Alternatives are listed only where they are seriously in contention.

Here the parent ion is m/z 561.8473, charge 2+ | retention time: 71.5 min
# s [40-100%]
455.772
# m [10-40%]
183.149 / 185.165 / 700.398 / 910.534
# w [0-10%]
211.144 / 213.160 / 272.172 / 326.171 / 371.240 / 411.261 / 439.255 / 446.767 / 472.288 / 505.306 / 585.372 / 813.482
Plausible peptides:
#1 LVPIDLTVPR (0.99)
PTMs: none; Monoisotopic mass: 1121.6808 Da; Intensity explained: 100%; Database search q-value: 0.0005; Order not shown by the fragments: P9-R10
Interpreted peaks:
183.149	internal PI-CO
185.165	a2
211.144	internal PI
213.160	b2
272.172	y2
326.171	internal PID
371.240	y3
411.261	internal LTVP
439.255	internal PIDL
446.767	y8-H2O²⁺
455.772	y8²⁺
472.288	y4
505.306	y9²⁺
585.372	y5
700.398	y6
813.482	y7
910.534	y8

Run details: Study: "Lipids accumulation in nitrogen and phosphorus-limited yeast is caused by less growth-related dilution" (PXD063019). Species listed for the study: Yarrowia lipolytica and Rhodotorula toruloides. Sample conditions: strain: IFO0880; material: cells; method: label-free data-dependent acquisition, Orbitrap Fusion Lumos. The proteins underwent trypsin digestion. Fragmentation = HCD.